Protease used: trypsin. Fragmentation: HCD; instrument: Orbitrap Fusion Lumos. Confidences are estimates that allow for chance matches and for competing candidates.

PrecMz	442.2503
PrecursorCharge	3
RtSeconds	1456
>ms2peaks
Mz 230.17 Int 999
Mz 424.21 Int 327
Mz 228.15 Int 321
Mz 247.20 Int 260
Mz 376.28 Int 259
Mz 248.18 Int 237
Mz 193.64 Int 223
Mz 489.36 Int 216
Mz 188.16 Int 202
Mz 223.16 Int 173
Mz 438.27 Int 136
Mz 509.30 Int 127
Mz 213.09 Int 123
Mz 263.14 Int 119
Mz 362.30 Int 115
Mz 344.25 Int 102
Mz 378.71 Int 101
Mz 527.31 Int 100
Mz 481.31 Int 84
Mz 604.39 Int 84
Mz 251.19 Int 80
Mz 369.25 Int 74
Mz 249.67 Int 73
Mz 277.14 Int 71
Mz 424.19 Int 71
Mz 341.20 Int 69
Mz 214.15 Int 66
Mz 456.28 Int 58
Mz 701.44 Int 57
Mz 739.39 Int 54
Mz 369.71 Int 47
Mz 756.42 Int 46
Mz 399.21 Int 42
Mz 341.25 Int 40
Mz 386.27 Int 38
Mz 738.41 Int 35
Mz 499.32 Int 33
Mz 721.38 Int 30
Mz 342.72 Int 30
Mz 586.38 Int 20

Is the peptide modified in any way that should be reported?
Yes, the peptide is modified: a TMT 6/10/11-plex tag on the N-terminus, phosphorylation on S2 and a TMT 6/10/11-plex tag on K7.

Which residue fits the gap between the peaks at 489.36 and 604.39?
Gap 115.03: aspartate (D), residue mass 115.03.

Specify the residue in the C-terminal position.
Lysine, K.

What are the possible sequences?
[+229.1629]-RS[+79.9663]APDLK[+229.1629]
Match probability: 99%

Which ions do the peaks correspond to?
b1++ = 193.64, b2-H3PO4++ = 228.15, cleaved tag = 230.17, b2++ = 277.14, b5-H3PO4++ = 369.71, y1 = 376.28, b1 = 386.27, y2 = 489.36, y3-H2O = 586.38, y3 = 604.39, y4 = 701.44, b5-H3PO4 = 738.41